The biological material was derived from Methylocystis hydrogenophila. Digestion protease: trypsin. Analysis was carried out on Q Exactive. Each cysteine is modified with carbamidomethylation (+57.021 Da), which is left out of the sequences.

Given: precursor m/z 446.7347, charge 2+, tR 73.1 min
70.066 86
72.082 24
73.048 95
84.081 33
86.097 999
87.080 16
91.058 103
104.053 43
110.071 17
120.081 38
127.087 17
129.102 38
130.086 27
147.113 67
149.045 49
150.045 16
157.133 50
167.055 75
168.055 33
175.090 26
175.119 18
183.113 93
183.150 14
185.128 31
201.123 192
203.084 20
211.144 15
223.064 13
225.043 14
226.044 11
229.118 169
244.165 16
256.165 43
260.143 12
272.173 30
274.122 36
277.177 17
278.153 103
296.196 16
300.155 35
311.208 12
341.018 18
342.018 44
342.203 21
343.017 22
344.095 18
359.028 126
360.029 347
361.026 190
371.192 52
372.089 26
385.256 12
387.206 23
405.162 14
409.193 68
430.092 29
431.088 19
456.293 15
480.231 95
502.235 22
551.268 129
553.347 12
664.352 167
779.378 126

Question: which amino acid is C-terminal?
It is lysine (K).

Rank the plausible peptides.
- LDLAAMMK, secure

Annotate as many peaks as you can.
147.11 [y1 +K]; 278.15 [y2 +M]; 409.19 [y3 +M]; 480.23 [y4 +A]; 551.27 [y5 +A]; 664.35 [y6 +L]; 779.38 [y7 +D]; 229.12 [b2 +LD]; 342.20 [b3 +L]; 129.10 [y1-H2O]; 130.09 [y1-NH3]; 260.14 [y2-H2O]; 201.12 [a2]; 157.13 [int. LA-CO]; 175.09 [int. AM-CO]; 185.13 [int. LA]; 203.08 [int. AM]; 256.17 [int. LAA]; 274.12 [int. AAM]; 300.16 [int. DLA]; 371.19 [int. DLAA]; 387.21 [int. LAAM]; 405.16 [int. AAMM]; 84.08 [imm(K-NH3)]; 86.10 [imm(L/I)]; 104.05 [imm(M)]

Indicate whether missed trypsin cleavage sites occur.
Missed cleavages: none.

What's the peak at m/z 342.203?
Peak at m/z 342.203, assigned b3: the first 3 residues (LDL), charge 1+.

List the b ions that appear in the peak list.
b2 and b3.